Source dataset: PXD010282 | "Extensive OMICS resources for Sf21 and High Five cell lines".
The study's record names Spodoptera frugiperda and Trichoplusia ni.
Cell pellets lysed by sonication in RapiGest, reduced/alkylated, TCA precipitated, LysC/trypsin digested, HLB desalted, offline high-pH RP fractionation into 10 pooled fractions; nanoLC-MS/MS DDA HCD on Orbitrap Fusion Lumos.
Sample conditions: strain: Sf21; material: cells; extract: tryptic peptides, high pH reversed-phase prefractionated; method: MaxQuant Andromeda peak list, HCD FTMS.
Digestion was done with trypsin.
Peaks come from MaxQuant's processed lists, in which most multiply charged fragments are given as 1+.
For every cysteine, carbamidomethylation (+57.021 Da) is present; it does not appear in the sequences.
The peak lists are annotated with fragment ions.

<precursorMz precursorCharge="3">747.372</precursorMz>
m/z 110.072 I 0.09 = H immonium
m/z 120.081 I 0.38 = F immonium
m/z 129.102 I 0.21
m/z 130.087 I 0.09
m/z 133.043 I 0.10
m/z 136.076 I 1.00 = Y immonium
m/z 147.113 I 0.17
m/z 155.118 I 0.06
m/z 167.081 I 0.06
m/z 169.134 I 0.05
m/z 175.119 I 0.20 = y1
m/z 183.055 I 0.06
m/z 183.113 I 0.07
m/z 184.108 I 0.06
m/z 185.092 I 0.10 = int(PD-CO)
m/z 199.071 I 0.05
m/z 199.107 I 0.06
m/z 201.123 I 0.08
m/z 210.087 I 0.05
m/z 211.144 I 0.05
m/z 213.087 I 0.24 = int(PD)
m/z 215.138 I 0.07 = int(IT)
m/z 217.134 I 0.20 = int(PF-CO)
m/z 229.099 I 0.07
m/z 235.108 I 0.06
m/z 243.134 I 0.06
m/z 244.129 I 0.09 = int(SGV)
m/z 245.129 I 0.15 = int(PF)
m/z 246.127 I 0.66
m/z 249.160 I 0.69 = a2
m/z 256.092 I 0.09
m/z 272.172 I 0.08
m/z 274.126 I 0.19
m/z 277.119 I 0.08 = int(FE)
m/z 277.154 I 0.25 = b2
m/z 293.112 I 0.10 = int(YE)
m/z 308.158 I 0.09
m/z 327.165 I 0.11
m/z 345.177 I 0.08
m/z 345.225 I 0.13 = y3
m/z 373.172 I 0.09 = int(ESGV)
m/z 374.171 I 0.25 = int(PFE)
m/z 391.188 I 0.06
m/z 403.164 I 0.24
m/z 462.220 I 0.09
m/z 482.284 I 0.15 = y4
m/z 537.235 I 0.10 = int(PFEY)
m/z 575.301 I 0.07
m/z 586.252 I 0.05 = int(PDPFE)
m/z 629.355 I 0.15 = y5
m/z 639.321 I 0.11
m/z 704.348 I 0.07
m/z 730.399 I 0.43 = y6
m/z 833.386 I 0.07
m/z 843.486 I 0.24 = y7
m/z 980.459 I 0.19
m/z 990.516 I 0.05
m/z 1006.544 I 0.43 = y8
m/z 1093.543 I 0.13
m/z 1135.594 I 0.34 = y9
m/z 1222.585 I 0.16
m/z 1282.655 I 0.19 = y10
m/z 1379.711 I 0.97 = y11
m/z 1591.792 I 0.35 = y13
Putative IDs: {"LYESGVPDPFEYITFHGLR": 0.99}
Mods: none | Elemental formula: C106H150N24O30 | Calculated monoisotopic mass: 2239.0950 Da | Intensity explained: 66% | Bond coverage: 12 of 18 | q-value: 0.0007